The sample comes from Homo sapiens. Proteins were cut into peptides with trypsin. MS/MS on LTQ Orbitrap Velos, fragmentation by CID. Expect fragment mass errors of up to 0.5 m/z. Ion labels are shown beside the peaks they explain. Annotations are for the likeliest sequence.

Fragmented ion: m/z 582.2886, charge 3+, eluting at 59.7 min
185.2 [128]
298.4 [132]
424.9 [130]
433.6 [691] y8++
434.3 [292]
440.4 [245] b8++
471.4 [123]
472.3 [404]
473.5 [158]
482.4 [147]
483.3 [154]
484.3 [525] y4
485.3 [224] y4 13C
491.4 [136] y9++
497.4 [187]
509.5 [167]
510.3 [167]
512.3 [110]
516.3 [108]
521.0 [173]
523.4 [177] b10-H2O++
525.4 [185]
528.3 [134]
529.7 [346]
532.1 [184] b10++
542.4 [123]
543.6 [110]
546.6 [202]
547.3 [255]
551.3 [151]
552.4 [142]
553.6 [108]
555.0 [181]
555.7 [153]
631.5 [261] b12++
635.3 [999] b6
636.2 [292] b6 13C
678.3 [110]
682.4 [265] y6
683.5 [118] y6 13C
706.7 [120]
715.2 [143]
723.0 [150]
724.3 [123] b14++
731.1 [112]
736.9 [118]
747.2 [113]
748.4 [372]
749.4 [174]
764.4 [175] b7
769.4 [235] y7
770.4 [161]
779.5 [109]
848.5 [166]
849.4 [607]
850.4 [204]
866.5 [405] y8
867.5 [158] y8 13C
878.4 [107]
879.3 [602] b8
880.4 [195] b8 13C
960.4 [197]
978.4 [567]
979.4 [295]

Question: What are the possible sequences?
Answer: GK(+4)SDENEDPSVVGEFK(+4)
Posterior probability: 0.99

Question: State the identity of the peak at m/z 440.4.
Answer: Ion b8++ is the peak at m/z 440.4: the first 8 residues (GKSDENED), charge 2+.

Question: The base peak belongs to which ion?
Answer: Ion b6 is the peak at m/z 635.3: the first 6 residues (GKSDEN), charge 1+.